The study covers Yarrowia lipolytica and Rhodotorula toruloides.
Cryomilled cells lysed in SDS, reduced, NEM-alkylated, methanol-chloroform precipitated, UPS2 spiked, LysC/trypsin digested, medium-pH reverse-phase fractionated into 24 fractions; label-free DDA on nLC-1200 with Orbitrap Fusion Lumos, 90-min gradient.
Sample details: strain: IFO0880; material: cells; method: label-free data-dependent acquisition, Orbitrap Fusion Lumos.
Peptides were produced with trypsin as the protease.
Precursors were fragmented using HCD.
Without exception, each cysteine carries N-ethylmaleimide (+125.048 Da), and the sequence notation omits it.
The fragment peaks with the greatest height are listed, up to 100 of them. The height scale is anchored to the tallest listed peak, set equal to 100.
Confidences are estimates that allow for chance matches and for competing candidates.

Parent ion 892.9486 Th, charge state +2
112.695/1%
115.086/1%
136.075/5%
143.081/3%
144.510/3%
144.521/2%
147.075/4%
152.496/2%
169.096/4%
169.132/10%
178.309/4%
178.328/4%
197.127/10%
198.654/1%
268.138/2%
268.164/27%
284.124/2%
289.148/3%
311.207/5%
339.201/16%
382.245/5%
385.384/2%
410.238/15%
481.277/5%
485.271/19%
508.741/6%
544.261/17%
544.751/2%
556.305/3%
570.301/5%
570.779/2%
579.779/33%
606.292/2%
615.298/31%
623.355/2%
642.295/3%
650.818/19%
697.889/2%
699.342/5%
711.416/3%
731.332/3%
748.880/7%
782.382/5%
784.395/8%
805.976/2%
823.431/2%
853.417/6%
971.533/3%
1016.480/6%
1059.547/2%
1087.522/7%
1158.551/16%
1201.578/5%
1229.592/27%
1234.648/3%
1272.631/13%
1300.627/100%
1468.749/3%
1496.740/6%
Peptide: DRLANPDAYAAAAPVAAAG
Assignment confidence: secure
Could also be: n/a
Formula: C77H121N23O26; Precursor error: -1.5 ppm; Bonds covered: 12 of 18; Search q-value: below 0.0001; Precursor neutral mass: 1783.883 Da; Specificity: one end was not made by the enzyme
Identified fragments: [(115.09, "internal-AA-CO"), (136.08, "imm(Y)"), (143.08, "internal-AA"), (147.08, "y2"), (169.10, "internal-AP"), (169.13, "internal-PV-CO"), (197.13, "internal-PV"), (268.16, "internal-APV"), (284.12, "internal-PDA"), (289.15, "y4"), (339.20, "internal-AAPV"), (410.24, "internal-PVAAA"), (485.27, "y6"), (508.74, "b9 2+"), (544.26, "b10 2+"), (556.31, "y7"), (570.30, "b5"), (570.78, "b11-H2O 2+"), (579.78, "b11 2+"), (606.29, "b12-H2O 2+"), (615.30, "b12 2+"), (642.30, "b13-NH3 2+"), (650.82, "b13 2+"), (699.34, "b14 2+"), (748.88, "b15 2+"), (782.38, "b7"), (784.40, "b16 2+"), (853.42, "b8"), (1016.48, "b9"), (1087.52, "b10"), (1158.55, "b11"), (1229.59, "b12"), (1272.63, "a13"), (1300.63, "b13"), (1468.75, "a15"), (1496.74, "b15")]